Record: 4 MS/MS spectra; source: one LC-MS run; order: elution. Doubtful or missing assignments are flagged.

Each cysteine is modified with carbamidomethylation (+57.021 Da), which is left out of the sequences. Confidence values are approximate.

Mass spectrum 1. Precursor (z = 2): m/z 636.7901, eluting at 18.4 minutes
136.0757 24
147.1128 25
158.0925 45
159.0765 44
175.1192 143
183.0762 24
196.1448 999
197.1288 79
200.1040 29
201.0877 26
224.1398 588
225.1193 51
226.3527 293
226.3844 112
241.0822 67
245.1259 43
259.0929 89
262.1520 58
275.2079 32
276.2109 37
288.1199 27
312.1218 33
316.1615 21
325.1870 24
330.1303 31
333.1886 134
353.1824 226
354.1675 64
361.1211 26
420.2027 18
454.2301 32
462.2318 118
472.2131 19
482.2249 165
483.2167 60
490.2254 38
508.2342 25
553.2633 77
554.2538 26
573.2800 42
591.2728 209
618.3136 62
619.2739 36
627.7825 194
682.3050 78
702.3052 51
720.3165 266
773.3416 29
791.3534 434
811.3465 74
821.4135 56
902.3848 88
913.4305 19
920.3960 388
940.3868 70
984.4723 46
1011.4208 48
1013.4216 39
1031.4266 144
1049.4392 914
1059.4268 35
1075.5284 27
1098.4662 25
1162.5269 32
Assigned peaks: no ion series assigned
Best candidate: no reliable match

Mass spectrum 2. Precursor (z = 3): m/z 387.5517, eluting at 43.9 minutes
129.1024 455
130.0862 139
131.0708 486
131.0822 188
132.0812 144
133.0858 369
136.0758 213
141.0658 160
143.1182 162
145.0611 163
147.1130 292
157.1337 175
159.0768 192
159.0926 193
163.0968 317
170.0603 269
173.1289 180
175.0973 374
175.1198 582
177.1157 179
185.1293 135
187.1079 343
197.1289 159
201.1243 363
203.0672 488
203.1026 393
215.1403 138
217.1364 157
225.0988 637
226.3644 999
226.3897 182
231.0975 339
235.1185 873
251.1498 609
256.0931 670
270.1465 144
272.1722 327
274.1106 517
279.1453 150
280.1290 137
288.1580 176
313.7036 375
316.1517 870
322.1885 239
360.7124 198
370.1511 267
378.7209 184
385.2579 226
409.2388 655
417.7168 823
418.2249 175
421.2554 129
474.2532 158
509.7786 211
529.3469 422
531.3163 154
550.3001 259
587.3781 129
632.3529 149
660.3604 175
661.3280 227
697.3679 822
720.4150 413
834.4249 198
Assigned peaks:
175.1198: y1+ +R
385.2579: y3+ +PI
720.4150: y6+ +PTH
360.7124: y6++
409.2388: y7++ +P
231.0975: b2+ +TE
203.1026: a2+
Best candidate: TELPPTHPIR, probability 75%

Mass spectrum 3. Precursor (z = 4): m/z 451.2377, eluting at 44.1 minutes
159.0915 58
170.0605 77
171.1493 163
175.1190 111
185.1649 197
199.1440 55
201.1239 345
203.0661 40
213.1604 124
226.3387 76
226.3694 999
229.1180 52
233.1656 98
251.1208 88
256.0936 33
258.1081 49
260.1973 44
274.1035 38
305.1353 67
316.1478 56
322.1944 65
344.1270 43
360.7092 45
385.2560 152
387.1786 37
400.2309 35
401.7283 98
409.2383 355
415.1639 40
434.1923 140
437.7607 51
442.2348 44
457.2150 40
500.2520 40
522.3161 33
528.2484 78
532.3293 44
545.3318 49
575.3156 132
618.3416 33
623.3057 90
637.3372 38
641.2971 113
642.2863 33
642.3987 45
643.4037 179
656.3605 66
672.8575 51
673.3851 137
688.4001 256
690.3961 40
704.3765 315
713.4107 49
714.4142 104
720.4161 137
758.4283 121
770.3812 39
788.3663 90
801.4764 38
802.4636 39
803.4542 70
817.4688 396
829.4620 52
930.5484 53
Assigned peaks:
175.1190: y1+ +R
385.2560: y3+ +PI
522.3161: y4+ +H
720.4161: y6+ +PT
360.7092: y6++
817.4688: y7+ +P
409.2383: y7++
930.5484: y8+ +L
637.3372: y11++ +MT[Dehydrated]E
672.8575: y12++ +A
400.2309: y7-H2O++
642.2863: b7-H2O+
256.0936: internal ASD-H2O
274.1035: internal ASD
316.1478: internal SDI
344.1270: internal MT[Dehydrated]E
415.1639: internal AMT[Dehydrated]E
457.2150: internal MT[Dehydrated]EL
Best candidate: AASDIAMT[Dehydrated]ELPPTHPIR, probability 60%; alternatively AASDIAMTE[Dehydrated]LPPTHPIR, probability 25%
The doubt is over which residue is modified.
Organism: Homo sapiens

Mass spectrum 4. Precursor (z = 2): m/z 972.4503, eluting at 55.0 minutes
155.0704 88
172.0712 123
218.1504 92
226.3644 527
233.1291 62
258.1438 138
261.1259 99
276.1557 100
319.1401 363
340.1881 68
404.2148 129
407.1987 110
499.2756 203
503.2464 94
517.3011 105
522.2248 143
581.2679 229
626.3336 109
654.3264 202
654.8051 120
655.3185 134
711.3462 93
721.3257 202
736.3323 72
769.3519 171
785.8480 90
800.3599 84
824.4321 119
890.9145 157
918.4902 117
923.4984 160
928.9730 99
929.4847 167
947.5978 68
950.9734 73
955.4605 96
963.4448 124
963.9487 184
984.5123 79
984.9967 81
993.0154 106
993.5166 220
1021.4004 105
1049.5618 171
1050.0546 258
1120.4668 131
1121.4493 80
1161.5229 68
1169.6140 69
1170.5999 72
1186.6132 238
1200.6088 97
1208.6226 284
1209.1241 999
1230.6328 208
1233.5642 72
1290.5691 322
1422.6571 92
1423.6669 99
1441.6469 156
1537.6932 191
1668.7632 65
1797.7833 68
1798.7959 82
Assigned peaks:
276.1557: y2+ +EK
407.1987: y3+ +M
522.2248: y4+ +D
1021.4004: y8+
1441.6469: y12+
721.3257: y12++
785.8480: y13++ +E
890.9145: y15++ +PI
261.1259: b2+ +YP
503.2464: b4+ +IE
923.4984: b8+
654.3264: b11++ +TN[Ammonia-loss]W
1422.6571: b12+ +D
1537.6932: b13+ +D
769.3519: b13++
1797.7833: b15+ +ME
258.1438: y2-H2O+
233.1291: a2+
963.4448: prec-H2O++
340.1881: internal PIE
963.9487: prec-H2O++ 13C
1423.6669: b12+ 13C
1798.7959: b15+ 13C
Best candidate: YPIEHGIITN[Ammonia-loss]WDDMEK, probability 70%

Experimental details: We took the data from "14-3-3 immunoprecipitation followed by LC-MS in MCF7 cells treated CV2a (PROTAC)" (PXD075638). This one is from Homo sapiens. Sample conditions: strain: MCF7; material: cells; extract: pan-14-3-3 immunoprecipitation. Digestion was done with trypsin. How were the spectra acquired? On Orbitrap Exploris 480, using HCD.